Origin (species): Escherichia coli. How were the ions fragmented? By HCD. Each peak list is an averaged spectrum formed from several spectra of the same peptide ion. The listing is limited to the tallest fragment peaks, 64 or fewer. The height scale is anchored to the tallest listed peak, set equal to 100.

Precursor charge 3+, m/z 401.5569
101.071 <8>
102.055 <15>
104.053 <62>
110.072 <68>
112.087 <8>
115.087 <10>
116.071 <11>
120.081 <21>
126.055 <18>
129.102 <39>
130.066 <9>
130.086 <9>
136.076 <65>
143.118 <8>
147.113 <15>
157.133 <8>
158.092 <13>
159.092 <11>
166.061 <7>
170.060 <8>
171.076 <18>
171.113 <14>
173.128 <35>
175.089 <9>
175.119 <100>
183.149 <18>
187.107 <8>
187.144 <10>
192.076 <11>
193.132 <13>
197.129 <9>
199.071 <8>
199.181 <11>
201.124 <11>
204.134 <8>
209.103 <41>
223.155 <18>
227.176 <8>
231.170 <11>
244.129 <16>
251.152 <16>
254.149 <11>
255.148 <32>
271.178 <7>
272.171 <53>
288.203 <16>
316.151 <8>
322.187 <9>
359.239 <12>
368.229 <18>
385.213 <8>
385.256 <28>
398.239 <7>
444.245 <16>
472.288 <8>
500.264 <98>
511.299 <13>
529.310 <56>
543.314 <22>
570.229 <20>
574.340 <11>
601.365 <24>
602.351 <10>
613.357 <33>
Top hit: KSLDVMGSPIR
Probability correct: 99%
Theoretical neutral mass: 1201.6489 Da; Explained intensity: 29%; Bond coverage: 7 of 10; Protein: GTPase Der (der, P0A6P5); Location: 444-454
Annotated peaks: y1 (175.119); y2 (288.203); y3 (385.256); y3²⁺ (193.132); y4 (472.288); y5 (529.310); b4 (444.245); b5 (543.314); y1-NH3 (158.092); y2-NH3 (271.178); y3-NH3 (368.229); y5-H2O (511.299); internal-SLD (316.151); imm(M) (104.053); imm(R-NH3) (112.087)